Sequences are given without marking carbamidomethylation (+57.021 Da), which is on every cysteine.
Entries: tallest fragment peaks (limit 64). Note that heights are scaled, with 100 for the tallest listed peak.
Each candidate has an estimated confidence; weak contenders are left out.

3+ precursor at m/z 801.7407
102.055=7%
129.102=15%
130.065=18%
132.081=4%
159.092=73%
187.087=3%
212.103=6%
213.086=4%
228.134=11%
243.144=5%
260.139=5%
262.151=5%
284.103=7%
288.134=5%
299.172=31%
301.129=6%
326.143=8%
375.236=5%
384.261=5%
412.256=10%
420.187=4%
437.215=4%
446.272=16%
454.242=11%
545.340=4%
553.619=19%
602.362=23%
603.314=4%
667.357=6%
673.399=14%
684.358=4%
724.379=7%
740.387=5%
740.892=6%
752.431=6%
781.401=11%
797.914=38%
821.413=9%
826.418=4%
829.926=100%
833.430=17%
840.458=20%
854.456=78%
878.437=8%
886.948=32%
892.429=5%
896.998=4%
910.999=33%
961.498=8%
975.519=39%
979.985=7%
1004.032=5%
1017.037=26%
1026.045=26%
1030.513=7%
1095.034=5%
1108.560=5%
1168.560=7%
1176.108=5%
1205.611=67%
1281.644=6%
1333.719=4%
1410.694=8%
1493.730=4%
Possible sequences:
1. LNALKPDNRIESEGGFIETWN (85%)
Modified residues: none; Formula: C106H163N29O35; Calculated monoisotopic mass: 2402.1866 Da; Mass error: +5.7 ppm; Share of listed intensity explained: 21%; Peptide ends: one end was not made by the enzyme
Matched peaks: Imm-E = 102.055 | Imm-W = 159.092 | b2 = 228.134 | b3 = 299.172 | y2-H2O = 301.129 | a4 = 384.261 | b4 = 412.256 | y3 = 420.187 | b13 2+ = 740.892 | b7 = 752.431 | b15 2+ = 797.914 | b12-H2O = 1333.719

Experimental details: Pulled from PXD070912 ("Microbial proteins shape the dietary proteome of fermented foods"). Conditions of this sample: material: tempeh; extract: SDS lysate, S-Trap tryptic peptides. The digest was prepared with trypsin. Acquisition details: instrument Orbitrap Exploris 480, fragmentation HCD.